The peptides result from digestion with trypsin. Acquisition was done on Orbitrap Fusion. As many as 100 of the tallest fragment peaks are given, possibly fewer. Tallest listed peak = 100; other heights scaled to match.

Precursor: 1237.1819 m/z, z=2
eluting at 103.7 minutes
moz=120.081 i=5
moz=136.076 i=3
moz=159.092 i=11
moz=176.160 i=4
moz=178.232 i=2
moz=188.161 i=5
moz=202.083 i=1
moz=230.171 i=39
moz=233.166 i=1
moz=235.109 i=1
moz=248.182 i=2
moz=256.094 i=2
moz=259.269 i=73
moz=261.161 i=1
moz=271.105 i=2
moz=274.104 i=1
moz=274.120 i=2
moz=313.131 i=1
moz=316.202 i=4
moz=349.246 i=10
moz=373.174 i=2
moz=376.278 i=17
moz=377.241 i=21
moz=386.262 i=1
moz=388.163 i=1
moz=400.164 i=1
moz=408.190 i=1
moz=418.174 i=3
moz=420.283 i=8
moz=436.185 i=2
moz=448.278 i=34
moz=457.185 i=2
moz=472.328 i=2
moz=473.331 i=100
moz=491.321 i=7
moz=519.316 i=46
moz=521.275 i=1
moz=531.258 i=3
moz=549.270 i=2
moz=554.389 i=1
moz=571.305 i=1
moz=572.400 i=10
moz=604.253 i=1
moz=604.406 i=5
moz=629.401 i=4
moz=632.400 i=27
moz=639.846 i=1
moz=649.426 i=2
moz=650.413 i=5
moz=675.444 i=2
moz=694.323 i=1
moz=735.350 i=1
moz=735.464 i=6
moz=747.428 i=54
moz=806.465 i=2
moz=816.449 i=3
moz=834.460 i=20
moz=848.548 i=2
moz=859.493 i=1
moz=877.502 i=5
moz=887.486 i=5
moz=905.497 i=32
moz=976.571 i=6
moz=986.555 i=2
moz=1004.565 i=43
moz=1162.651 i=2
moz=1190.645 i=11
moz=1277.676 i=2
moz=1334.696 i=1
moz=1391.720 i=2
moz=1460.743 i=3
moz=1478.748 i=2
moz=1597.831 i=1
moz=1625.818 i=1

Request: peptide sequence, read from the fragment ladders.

The precursor's neutral mass is 2472.349 Da, given m/z 1237.1819 and charge 2+.

The y-ion series, read from the C-terminus, with a start of 19.018 (water plus a proton):
y1 376.278: +357.260 = K(+229.16)
y2 473.331: +97.053 = P
y3 572.400: +99.069 = V
y4 735.464: +163.064 = Y
y5 848.548: +113.084 = L/I
Delta (MH+ - last y): 1624.81 = an unassigned stretch

b series, N-terminal end first, starting from the mass of a proton (1.007):
b1 377.241: +376.234 = F with the terminal +229.16
b2 448.278: +71.037 = A
b3 519.316: +71.038 = A
b4 632.400: +113.084 = L/I
b5 747.428: +115.028 = possibly D
b6 834.460: +87.032 = S
b7 905.497: +71.037 = A
b8 1004.565: +99.068 = V
b9 1190.645: +186.080 = W
b10 1277.676: +87.031 = S
b11 1334.696: +57.020 = G
b12 1391.720: +57.024 = G
b13 1478.748: +87.028 = S
b14 1625.818: +147.070 = F

From these steps alone: (tmt)-FAAL<115.028>SAVWSGGSFLYVPK(tmt). L is written for L/I.

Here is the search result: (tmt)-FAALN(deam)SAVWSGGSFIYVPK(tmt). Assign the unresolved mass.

Gap 115.028 -> N(deam) (115.027)
Total: 2472.346 Da calculated, 2472.349 Da from the precursor.

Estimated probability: 99%
Assignments:
376.278 → y(1)
473.331 → y(2)
572.400 → y(3)
735.464 → y(4)
848.548 → y(5)
377.241 → b(1)
448.278 → b(2)
519.316 → b(3)
632.400 → b(4)
747.428 → b(5)
834.460 → b(6)
905.497 → b(7)
1004.565 → b(8)
1190.645 → b(9)
1277.676 → b(10)
1334.696 → b(11)
1391.720 → b(12)
1478.748 → b(13)
1625.818 → b(14)
554.389 → y(3)-H2O
816.449 → b(6)-H2O
887.486 → b(7)-H2O
986.555 → b(8)-H2O
1460.743 → b(13)-H2O
349.246 → a(1)
420.283 → a(2)
491.321 → a(3)
604.406 → a(4)
806.465 → a(6)
877.502 → a(7)
976.571 → a(8)
1162.651 → a(9)
1597.831 → a(14)
202.083 → int SGG
233.166 → int FI-CO
235.109 → int SF
256.094 → int N(deam)SA-H2O
261.161 → int FI
274.104 → int N(deam)SA
274.120 → int WS
373.174 → int N(deam)SAV
388.163 → int WSGG
120.081 → immonium F
136.076 → immonium Y
159.092 → immonium W
230.171 → cleaved tag